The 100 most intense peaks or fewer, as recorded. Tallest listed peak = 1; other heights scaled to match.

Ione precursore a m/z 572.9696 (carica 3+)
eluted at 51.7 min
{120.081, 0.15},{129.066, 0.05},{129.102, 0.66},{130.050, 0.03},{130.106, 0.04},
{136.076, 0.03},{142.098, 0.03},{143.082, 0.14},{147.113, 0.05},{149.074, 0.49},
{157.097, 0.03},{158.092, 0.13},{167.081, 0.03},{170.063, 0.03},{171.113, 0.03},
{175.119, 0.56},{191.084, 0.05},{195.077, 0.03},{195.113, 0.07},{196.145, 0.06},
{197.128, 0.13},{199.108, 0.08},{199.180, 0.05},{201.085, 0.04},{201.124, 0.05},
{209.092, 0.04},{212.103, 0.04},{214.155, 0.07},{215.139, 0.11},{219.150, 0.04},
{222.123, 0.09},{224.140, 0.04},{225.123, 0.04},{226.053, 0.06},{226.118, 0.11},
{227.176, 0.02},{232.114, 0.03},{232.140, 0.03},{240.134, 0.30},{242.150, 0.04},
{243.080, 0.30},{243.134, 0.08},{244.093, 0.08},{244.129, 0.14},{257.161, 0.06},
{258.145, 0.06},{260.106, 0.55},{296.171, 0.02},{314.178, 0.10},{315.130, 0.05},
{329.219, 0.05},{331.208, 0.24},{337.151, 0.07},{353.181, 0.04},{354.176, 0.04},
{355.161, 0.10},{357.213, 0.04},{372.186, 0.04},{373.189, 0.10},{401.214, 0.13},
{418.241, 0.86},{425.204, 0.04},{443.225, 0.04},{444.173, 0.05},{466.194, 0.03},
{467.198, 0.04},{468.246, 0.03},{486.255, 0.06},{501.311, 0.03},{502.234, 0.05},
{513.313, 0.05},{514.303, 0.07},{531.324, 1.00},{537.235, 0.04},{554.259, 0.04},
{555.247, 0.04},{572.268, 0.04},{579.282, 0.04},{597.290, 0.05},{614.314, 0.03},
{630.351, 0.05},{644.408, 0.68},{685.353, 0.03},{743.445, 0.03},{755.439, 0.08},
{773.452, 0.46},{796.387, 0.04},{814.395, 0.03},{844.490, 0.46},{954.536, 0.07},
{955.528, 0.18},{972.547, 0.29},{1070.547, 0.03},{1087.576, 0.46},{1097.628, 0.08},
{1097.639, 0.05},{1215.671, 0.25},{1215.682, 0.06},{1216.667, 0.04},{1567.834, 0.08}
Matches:
1. MQIEKDQAEILSGVR, near certain, 99%
Chemical formula: C72H125N21O25S
Calculated monoisotopic mass: 1715.8876 Da
Bonds covered: 12 of 14
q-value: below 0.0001
Protein: Chorismate synthase (aroC, A0A0B6AI76)
Neutral mass: 1715.887 Da
Ion assignments:
- int GV-CO, 129.102
- int GV-CO isotope, 130.106
- int GV, 157.097
- y1-NH3, 158.092
- y1, 175.119
- int IL-CO, 199.180
- int AE, 201.085
- int LS, 201.124
- int QI-CO, 214.155
- int IE-CO, 215.139
- int IE-H2O, 225.123
- int IL, 227.176
- a2, 232.114
- int EK-H2O, 240.134
- int QI, 242.150
- b2-NH3, 243.080
- int IE, 243.134
- int DQ, 244.093
- int KD, 244.129
- y2-NH3, 257.161
- int EK, 258.145
- b2, 260.106
- y3-NH3, 314.178
- int DQA, 315.130
- y3, 331.208
- int LSGV, 357.213
- int KDQ, 372.186
- b3, 373.189
- y4-NH3, 401.214
- y4, 418.241
- int KDQA, 443.225
- int DQAE, 444.173
- int IEKD, 486.255
- b4, 502.234
- y5-H2O, 513.313
- y5-NH3, 514.303
- y5, 531.324
- y6, 644.408
- y7-H2O, 755.439
- y7, 773.452
- y8, 844.490
- y9-H2O, 954.536
- y9-NH3, 955.528
- y9, 972.547
- y10-NH3, 1070.547
- y10, 1087.576
- y11, 1215.671
- y11 isotope, 1216.667
- y14-H2O, 1567.834

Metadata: The analysed material came from Priestia megaterium NBRC 15308 = ATCC 14581. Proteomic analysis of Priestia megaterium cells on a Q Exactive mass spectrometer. Sample conditions: strain: NBRC 15308 (ATCC 14581). The peptides come from proteins digested with trypsin. Spectrometer: Q Exactive.